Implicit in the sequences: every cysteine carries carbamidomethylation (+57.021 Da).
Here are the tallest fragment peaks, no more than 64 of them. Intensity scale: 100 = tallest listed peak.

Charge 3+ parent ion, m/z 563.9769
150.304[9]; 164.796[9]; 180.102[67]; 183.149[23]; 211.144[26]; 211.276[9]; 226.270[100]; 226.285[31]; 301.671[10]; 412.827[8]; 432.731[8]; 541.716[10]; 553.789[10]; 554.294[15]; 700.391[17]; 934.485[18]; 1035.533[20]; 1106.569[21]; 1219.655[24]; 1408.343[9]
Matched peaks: 700.391 y6 | 934.485 y8 +AY | 1035.533 y9 +T | 1106.569 y10 +A | 553.789 y10²⁺ | 1219.655 y11 +L
Interpretation: LM[+15.9949]PILATAYGLHFAR (0.90)
Modifications: oxidation on M2
Precursor mass error: +1.0 ppm
Cleavages seen: 5 of 14
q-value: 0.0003
From protein: Acyl-coenzyme A oxidase (CHLRE_05g232002v5, A0A2K3DRX6)
Protein's organism: Chlamydomonas reinhardtii
Precursor neutral mass: 1688.909 Da

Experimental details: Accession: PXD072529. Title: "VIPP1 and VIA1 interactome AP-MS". Organisms in this study: Synechocystis sp. PCC 6803 and Chlamydomonas reinhardtii. Sample details: extract: co-immunoprecipitation eluate, in-gel trypsin digest. The sample was digested using trypsin. The data were collected using HCD fragmentation.